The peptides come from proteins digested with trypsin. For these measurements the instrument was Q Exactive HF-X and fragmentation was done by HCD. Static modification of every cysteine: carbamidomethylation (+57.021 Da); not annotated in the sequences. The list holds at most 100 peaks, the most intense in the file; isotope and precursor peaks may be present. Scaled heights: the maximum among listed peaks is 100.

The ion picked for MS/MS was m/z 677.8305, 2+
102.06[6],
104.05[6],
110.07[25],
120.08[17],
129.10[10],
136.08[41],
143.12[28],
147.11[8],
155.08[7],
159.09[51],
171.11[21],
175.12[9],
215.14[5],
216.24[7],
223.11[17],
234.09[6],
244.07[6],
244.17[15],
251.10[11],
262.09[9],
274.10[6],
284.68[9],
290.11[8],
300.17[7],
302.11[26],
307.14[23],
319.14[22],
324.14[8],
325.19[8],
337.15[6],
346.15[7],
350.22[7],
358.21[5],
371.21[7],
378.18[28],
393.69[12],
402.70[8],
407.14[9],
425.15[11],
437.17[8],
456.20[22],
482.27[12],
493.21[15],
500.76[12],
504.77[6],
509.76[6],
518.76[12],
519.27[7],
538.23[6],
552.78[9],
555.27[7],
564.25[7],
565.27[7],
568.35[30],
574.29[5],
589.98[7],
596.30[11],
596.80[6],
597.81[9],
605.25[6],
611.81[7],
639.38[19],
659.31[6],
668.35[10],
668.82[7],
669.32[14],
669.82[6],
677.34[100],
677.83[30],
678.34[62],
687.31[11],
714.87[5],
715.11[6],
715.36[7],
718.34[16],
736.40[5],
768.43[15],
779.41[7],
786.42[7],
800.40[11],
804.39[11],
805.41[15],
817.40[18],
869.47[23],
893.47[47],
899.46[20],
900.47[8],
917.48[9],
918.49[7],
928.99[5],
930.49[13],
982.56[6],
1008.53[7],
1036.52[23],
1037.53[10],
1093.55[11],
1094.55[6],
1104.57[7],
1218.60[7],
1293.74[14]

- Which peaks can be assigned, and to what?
  319.14 -> y2 +WN; 456.20 -> y3 +H; 555.27 -> y4 +V; 668.35 -> y5 +L; 805.41 -> y6 +H; 1104.57 -> y9 +GEL; 552.78 -> y9^2; 596.30 -> y10^2 +S; 251.10 -> b2 +YS; 437.17 -> b4 +GE; 687.31 -> b6 +LH; 800.40 -> b7 +L; 899.46 -> b8 +V; 1036.52 -> b9 +H; 518.76 -> b9^2; 611.81 -> b10^2 +W; 302.11 -> y2-17; 538.23 -> y4-17; 290.11 -> b3-18; 509.76 -> b9-18^2; 223.11 -> a2; 659.31 -> a6; 1008.53 -> a9; 668.82 -> parent-18^2; 669.32 -> parent-17^2; 677.83 -> parent^2; 350.22 -> int. HLV; 102.06 -> immonium E; 110.07 -> immonium H; 136.08 -> immonium Y; 159.09 -> immonium W; 519.27 -> b9^2 isotope; 596.80 -> y10^2 isotope; 669.82 -> parent-17^2 isotope; 900.47 -> b8 isotope; 1037.53 -> b9 isotope

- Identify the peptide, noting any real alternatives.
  {"YSGELHLVHWN": "high"}